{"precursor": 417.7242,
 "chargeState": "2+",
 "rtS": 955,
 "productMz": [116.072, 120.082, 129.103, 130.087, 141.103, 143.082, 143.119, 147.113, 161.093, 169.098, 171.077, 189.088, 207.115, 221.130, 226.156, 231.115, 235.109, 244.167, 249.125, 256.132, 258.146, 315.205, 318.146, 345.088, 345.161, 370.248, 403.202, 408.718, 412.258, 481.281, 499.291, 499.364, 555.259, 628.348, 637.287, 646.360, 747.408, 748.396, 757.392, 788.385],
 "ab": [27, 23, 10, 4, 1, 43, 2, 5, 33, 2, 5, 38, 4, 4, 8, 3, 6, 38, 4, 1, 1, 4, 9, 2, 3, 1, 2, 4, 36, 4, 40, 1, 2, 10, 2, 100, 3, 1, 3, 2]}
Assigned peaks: 147.11 y1 +K, 244.17 y2 +P, 315.21 y3 +A, 412.26 y4 +P, 499.29 y5 +S, 646.36 y6 +F, 747.41 y7 +T, 189.09 b2 +ST, 129.10 y1-H2O, 130.09 y1-NH3, 226.16 y2-H2O, 481.28 y5-H2O, 628.35 y6-H2O, 171.08 b2-H2O, 318.15 b3-H2O, 161.09 a2, 408.72 precursor-H2O^2, 141.10 internal PA-CO, 169.10 internal PA, 207.12 internal FS-CO, 221.13 internal TF-CO, 231.12 internal TF-H2O, 235.11 internal FS, 249.13 internal TF, 256.13 internal SPA, 403.20 internal FSPA, 120.08 imm F
Candidate sequences: {"STFSPAPK": "99%"}
Modifications: none; Precursor mass error: +6.6 ppm; Matched intensity: 81%; Protein's organism: Homo sapiens; Observed mass: 833.434 Da; Order taken from the database: none

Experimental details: Taxon: Homo sapiens. Fragmentation used: HCD.